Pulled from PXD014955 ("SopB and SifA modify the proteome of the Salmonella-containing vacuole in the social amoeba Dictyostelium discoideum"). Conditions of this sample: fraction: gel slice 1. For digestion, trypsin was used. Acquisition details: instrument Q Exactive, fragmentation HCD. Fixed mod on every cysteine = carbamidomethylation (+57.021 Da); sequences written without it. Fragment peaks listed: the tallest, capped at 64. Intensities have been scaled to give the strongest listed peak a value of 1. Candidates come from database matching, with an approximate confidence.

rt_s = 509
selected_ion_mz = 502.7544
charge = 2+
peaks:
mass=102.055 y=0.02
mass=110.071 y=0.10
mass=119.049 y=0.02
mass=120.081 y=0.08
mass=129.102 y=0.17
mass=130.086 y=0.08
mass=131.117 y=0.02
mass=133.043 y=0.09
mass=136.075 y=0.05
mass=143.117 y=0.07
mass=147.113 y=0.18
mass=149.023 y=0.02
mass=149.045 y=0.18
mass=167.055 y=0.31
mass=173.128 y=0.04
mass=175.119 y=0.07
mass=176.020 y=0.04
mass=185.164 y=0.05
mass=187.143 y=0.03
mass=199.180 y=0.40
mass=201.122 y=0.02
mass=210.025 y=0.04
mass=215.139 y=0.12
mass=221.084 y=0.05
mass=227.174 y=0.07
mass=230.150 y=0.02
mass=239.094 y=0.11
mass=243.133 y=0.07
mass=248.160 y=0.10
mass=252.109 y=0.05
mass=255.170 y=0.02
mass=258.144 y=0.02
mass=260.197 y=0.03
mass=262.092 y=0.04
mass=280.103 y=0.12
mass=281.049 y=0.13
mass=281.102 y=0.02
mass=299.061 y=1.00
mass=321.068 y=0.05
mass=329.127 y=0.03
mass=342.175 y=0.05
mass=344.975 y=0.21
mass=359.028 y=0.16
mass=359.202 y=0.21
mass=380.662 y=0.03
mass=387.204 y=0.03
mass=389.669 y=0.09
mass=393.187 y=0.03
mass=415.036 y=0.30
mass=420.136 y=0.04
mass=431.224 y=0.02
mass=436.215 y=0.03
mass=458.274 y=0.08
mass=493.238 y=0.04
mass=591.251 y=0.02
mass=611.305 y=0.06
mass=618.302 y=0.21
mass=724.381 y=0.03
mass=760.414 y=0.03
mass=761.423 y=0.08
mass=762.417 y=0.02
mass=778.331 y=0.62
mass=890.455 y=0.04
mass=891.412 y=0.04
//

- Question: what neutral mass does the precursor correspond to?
  1003.494 Da, obtained as 2 × (m/z − 1.00728).

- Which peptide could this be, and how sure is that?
  #1 LICCVPSR | 99%

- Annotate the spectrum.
  133.043 (imm. C(cam)) | 175.119 (y1) | 199.180 (a2) | 227.174 (b2) | 342.175 (y3-NH3) | 359.202 (y3) | 380.662 (y6-H2O++) | 387.204 (b3) | 389.669 (y6++) | 420.136 (CCV internal) | 458.274 (y4) | 618.302 (y5) | 778.331 (y6) | 891.412 (y7)

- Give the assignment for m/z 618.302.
  For m/z 618.302, the assignment is y5: the last 5 residues (CVPSR), charge 1+.

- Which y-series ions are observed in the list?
  y1, y3, y4, y5, y6 and y7.